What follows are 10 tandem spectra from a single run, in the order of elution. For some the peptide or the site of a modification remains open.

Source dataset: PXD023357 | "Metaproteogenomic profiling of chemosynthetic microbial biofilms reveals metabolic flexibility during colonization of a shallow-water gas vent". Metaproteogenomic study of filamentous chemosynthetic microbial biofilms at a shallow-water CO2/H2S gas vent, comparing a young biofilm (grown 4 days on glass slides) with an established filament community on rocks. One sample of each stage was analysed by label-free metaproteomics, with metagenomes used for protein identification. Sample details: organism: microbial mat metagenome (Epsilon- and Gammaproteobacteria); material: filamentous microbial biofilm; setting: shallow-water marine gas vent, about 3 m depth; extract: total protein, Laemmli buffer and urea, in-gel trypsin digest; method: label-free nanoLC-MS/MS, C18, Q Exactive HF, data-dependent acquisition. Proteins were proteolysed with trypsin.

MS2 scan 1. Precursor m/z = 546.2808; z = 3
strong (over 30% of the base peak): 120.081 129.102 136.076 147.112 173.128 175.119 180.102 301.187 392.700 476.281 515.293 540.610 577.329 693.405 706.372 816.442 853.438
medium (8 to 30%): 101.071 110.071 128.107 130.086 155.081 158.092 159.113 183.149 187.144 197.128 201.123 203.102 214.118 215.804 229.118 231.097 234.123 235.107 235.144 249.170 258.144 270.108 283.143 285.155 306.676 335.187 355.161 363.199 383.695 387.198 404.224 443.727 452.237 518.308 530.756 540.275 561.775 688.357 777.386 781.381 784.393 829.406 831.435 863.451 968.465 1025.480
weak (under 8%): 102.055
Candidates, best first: {"RETKPGDFETLTSR": "99%"}
Cleavages seen: 10 of 13
Identified fragments: 102.06 = immonium E | 120.08 = immonium F | 158.09 = y1-NH3 | 175.12 = y1 | 270.11 = internal PGD | 306.68 = b5^2+ | 335.19 = b6^2+ | 363.20 = y3 | 383.70 = b7-H2O^2+ | 387.20 = b3 | 392.70 = b7^2+ | 476.28 = y4 | 515.29 = b4 | 530.76 = b9^2+ | 540.28 = p-H2O^3+ | 540.61 = p-NH3^3+ | 561.78 = y10^2+ | 577.33 = y5 | 706.37 = y6 | 784.39 = b7 | 853.44 = y7 | 968.47 = y8 | 1025.48 = y9

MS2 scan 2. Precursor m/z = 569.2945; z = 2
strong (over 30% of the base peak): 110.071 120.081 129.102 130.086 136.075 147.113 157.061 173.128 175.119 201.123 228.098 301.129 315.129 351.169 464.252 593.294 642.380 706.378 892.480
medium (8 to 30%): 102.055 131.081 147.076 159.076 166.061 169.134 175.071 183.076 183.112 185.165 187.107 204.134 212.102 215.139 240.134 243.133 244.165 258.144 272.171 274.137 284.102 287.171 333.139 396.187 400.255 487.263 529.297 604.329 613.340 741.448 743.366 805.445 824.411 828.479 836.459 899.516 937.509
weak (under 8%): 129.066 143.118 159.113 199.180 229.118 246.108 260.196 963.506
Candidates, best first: {"SSASVLELM(+15.99)GK": "99%"}
Cleavages seen: 9 of 10
Identified fragments: 102.06 = immonium E | 129.10 = y1-H2O | 130.09 = y1-NH3 | 147.08 = a2 | 147.11 = y1 | 157.06 = b2-H2O | 175.07 = b2 | 187.11 = y2-NH3 | 204.13 = y2 | 228.10 = b3-H2O | 240.13 = internal ASV-H2O | 246.11 = b3 | 258.14 = internal ASV | 287.17 = y3-CH4SO | 315.13 = b4-H2O | 333.14 = b4 | 351.17 = y3 | 400.26 = y4-CH4SO | 464.25 = y4 | 529.30 = y5-CH4SO | 593.29 = y5 | 642.38 = y6-CH4SO | 706.38 = y6 | 741.45 = y7-CH4SO | 805.45 = y7 | 828.48 = y8-CH4SO | 892.48 = y8 | 899.52 = y9-CH4SO | 963.51 = y9

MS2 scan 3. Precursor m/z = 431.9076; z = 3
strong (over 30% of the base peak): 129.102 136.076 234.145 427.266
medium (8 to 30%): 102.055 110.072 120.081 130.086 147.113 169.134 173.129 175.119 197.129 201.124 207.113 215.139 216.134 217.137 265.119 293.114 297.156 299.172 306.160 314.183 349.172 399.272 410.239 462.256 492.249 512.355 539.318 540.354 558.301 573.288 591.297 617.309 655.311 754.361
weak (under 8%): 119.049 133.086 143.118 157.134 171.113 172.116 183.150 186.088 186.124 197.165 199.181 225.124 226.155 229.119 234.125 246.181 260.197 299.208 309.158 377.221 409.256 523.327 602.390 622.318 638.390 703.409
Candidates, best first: {"KGQLLYEIDSK": "50%", "KGQILYEIDSK": "50%"}
These differ only by I and L, which have the same mass.
Identified fragments (top candidate): 102.06 = immonium E | 129.10 = y1-H2O | 130.09 = y1-NH3 | 136.08 = immonium Y | 147.11 = y1 | 186.09 = internal GQ | 186.12 = b2 | 201.12 = internal ID-CO | 216.13 = y2-H2O | 229.12 = internal ID | 234.15 = y2 | 265.12 = internal YE-CO | 293.11 = internal YE | 297.16 = b3-NH3 | 299.17 = internal GQL | 314.18 = b3 | 349.17 = y3 | 399.27 = a4 | 409.26 = b4-H2O | 410.24 = b4-NH3 | 427.27 = b4 | 462.26 = y4 | 512.36 = a5 | 523.33 = b5-NH3 | 540.35 = b5 | 573.29 = y5-H2O | 591.30 = y5 | 703.41 = b6 | 754.36 = y6

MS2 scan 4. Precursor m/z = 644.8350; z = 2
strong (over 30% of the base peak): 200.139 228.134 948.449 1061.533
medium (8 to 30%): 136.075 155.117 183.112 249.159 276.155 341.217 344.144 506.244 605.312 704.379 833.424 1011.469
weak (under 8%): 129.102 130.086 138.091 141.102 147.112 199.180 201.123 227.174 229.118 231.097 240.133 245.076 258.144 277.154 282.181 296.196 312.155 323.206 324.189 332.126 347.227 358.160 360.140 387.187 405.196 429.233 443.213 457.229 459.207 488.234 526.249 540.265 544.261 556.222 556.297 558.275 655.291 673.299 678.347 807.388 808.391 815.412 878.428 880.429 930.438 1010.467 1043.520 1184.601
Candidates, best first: {"NLIDEVVTEEK": "99%"}
Cleavages seen: 9 of 10
Identified fragments: 129.10 = y1-H2O | 130.09 = y1-NH3 | 147.11 = y1 | 183.11 = internal VT-H2O | 199.18 = internal LI-CO | 200.14 = a2 | 201.12 = internal VT | 227.17 = internal LI | 228.13 = b2 | 229.12 = internal ID | 231.10 = internal TE | 245.08 = internal DE | 258.14 = y2-H2O | 276.16 = y2 | 323.21 = b3-H2O | 324.19 = b3-NH3 | 341.22 = b3 | 344.14 = internal DEV | 358.16 = internal IDE | 360.14 = internal TEE | 387.19 = y3-H2O | 405.20 = y3 | 429.23 = internal EVVT | 443.21 = internal DEVV | 457.23 = internal IDEV | 459.21 = internal VTEE | 488.23 = y4-H2O | 506.24 = y4 | 605.31 = y5 | 704.38 = y6 | 815.41 = y7-H2O | 833.42 = y7 | 930.44 = y8-H2O | 948.45 = y8 | 1043.52 = y9-H2O | 1061.53 = y9

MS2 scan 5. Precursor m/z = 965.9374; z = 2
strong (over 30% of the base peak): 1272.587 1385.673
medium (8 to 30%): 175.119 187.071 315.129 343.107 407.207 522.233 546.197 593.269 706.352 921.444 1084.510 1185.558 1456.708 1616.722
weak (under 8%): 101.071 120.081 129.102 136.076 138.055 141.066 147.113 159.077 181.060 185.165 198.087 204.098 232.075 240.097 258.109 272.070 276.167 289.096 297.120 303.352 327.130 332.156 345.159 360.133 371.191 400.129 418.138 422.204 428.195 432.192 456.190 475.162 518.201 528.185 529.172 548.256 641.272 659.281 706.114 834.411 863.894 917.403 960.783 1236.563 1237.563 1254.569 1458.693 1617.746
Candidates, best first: {"GEQC(+57.02)AISTYSQLADMTR": "99%"}
Cleavages seen: 15 of 16
Identified fragments: 101.07 = immonium Q | 136.08 = immonium Y | 159.08 = a2 | 175.12 = y1 | 187.07 = b2 | 232.08 = internal C(+57.02)A | 240.10 = internal EQ-H2O | 258.11 = internal EQ | 276.17 = y2 | 289.10 = internal QC(+57.02) | 297.12 = b3-H2O | 315.13 = b3 | 345.16 = internal C(+57.02)AI | 360.13 = internal QC(+57.02)A | 400.13 = internal EQC(+57.02)-H2O | 407.21 = y3 | 418.14 = internal EQC(+57.02) | 432.19 = internal C(+57.02)AIS | 475.16 = b4 | 518.20 = a5 | 522.23 = y4 | 528.19 = b5-H2O | 529.17 = b5-NH3 | 546.20 = b5 | 593.27 = y5 | 641.27 = b6-H2O | 659.28 = b6 | 706.35 = y6 | 834.41 = y7 | 863.89 = y15-H2O^2+ | 921.44 = y8 | 1084.51 = y9 | 1185.56 = y10 | 1254.57 = y11-H2O | 1272.59 = y11 | 1385.67 = y12 | 1456.71 = y13

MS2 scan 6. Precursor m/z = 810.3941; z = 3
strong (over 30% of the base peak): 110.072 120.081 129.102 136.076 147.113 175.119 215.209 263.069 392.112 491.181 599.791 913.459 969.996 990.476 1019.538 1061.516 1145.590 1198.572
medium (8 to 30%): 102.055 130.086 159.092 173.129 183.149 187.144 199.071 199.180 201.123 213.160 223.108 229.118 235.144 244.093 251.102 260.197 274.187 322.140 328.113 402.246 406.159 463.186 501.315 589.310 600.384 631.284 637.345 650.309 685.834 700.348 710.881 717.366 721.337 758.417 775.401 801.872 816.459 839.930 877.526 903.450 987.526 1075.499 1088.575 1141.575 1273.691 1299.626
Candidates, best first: {"M(+15.99)DEVIFEEFKGTGNSEVVLNR": "99%"}
Cleavages seen: 17 of 20
Identified fragments: 102.06 = immonium E | 120.08 = immonium F | 175.12 = y1 | 199.07 = b2-CH4SO | 201.12 = internal EV-CO | 213.16 = internal VI | 229.12 = internal EV | 263.07 = b2 | 328.11 = b3-CH4SO | 392.11 = b3 | 402.25 = y3 | 406.16 = internal FEE | 463.19 = a4 | 491.18 = b4 | 501.32 = y4 | 600.38 = y5 | 637.35 = y12^2+ | 710.88 = y13^2+ | 775.40 = y14^2+ | 816.46 = y7 | 839.93 = y15^2+ | 913.46 = y16^2+ | 970.00 = y17^2+ | 987.53 = y9 | 1019.54 = y18^2+ | 1088.58 = y10 | 1141.58 = y20^2+ | 1145.59 = y11 | 1273.69 = y12

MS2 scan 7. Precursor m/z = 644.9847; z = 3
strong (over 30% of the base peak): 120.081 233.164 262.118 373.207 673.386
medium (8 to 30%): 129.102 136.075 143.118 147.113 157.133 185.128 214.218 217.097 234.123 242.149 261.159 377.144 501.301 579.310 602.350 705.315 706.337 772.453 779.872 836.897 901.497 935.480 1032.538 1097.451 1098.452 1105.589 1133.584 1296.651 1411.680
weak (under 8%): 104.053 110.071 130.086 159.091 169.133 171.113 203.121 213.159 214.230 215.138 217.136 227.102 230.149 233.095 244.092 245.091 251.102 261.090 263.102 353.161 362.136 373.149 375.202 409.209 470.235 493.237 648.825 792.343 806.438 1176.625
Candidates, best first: {"LFNFDYTMEVATKPEK": "99%"}
Cleavages seen: 13 of 15
Identified fragments: 104.05 = immonium M | 120.08 = immonium F | 129.10 = y1-H2O | 130.09 = y1-NH3 | 136.08 = immonium Y | 143.12 = internal VA-CO | 147.11 = y1 | 171.11 = internal VA | 227.10 = internal PE | 230.15 = internal TK | 233.10 = internal TM | 233.16 = a2 | 234.12 = internal FN-CO | 242.15 = y4-H2O^2+ | 261.09 = internal ME | 261.16 = b2 | 262.12 = internal FN | 263.10 = internal FD | 362.14 = internal TME | 373.21 = y3 | 375.20 = b3 | 377.14 = internal NFD | 501.30 = y4 | 602.35 = y5 | 648.83 = y11^2+ | 673.39 = y6 | 706.34 = y12^2+ | 772.45 = y7 | 779.87 = y13^2+ | 836.90 = y14^2+ | 901.50 = y8 | 1032.54 = y9 | 1133.58 = y10 | 1296.65 = y11 | 1411.68 = y12

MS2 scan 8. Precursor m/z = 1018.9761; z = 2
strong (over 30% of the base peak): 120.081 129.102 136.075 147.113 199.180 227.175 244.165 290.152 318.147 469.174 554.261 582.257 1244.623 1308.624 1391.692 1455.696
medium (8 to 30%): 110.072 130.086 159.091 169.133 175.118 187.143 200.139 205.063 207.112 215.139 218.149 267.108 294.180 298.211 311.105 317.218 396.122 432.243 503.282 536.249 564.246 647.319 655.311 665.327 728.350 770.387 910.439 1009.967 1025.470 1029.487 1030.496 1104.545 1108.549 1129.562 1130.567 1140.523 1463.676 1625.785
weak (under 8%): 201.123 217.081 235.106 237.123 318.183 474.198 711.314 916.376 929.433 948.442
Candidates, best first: {"TYM(+15.99)GIFPSVDNAM(+15.99)NAVFK": "90%"}
Cleavages seen: 8 of 17
Identified fragments: 120.08 = immonium F | 129.10 = y1-H2O | 130.09 = y1-NH3 | 136.08 = immonium Y | 147.11 = y1 | 237.12 = a2 | 294.18 = y2 | 318.15 = internal M(+15.99)GI | 318.18 = internal GIF | 469.17 = b4 | 554.26 = y10-NH3^2+ | 564.25 = b5-H2O | 582.26 = b5 | 665.33 = b6-CH4SO | 711.31 = b6-H2O | 728.35 = y13^2+ | 910.44 = y8 | 1009.97 = p-H2O^2+ | 1025.47 = y9 | 1244.62 = y12-CH4SO | 1308.62 = y12 | 1391.69 = y13-CH4SO | 1455.70 = y13 | 1625.79 = y15

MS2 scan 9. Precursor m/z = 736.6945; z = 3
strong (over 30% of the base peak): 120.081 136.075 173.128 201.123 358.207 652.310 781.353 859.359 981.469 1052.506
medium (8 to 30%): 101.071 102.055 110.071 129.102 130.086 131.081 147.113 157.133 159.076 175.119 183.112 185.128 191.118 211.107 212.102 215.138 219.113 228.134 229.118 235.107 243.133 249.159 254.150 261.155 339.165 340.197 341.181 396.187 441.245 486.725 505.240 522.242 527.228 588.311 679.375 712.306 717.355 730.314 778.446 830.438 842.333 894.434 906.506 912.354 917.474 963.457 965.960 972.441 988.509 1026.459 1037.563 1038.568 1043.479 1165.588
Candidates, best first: {"EVQGMNAELALASLEFM(+15.99)PNK": "99%"}
Cleavages seen: 14 of 19
Identified fragments: 101.07 = immonium Q | 102.06 = a1 | 120.08 = immonium F | 129.10 = y1-H2O | 130.09 = y1-NH3 | 131.08 = y2^2+ | 147.11 = y1 | 157.13 = internal LA-CO | 159.08 = internal AS | 185.13 = internal LA | 201.12 = a2 | 211.11 = b2-H2O | 212.10 = internal PN | 215.14 = internal EL-CO | 228.13 = internal VQ | 229.12 = b2 | 243.13 = internal EL | 261.16 = y2 | 339.17 = b3-H2O | 340.20 = y3-H2O | 341.18 = y3-NH3 | 358.21 = y3 | 396.19 = b4-H2O | 441.25 = y4-CH4SO | 505.24 = y4 | 527.23 = b5-H2O | 588.31 = y5-CH4SO | 652.31 = y5 | 712.31 = b7-H2O | 717.36 = y6-CH4SO | 730.31 = b7 | 781.35 = y6 | 830.44 = y7-CH4SO | 842.33 = b8-NH3 | 859.36 = b8 | 894.43 = y7 | 917.47 = y8-CH4SO | 963.46 = y8-H2O | 972.44 = b9 | 981.47 = y8 | 988.51 = y9-CH4SO | 1026.46 = b10-NH3 | 1043.48 = b10 | 1052.51 = y9 | 1165.59 = y10

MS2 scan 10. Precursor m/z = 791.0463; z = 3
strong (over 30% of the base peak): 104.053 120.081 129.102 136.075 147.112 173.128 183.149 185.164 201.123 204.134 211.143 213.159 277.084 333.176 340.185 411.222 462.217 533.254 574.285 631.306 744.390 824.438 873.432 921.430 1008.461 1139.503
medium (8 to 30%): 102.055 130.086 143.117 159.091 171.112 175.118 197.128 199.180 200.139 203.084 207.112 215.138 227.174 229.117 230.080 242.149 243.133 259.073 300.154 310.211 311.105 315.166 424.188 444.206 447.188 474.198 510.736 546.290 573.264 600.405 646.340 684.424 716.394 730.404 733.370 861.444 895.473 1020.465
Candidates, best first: {"VLPIEAYGIEM(+15.99)MSMGSLAEEGK": "95%"}
Cleavages seen: 12 of 21
Identified fragments: 102.06 = immonium E | 104.05 = immonium M | 129.10 = y1-H2O | 130.09 = y1-NH3 | 136.08 = immonium Y | 147.11 = y1 | 185.16 = a2 | 204.13 = y2 | 213.16 = b2 | 300.15 = internal GIE | 310.21 = b3 | 315.17 = y3-H2O | 333.18 = y3 | 340.19 = internal PIE | 411.22 = internal PIEA | 444.21 = y4-H2O | 447.19 = internal GIEM(+15.99) | 462.22 = y4 | 533.25 = y5 | 574.29 = internal PIEAY | 631.31 = internal PIEAYG | 646.34 = y6 | 733.37 = y7 | 921.43 = y9 | 1008.46 = y10 | 1139.50 = y11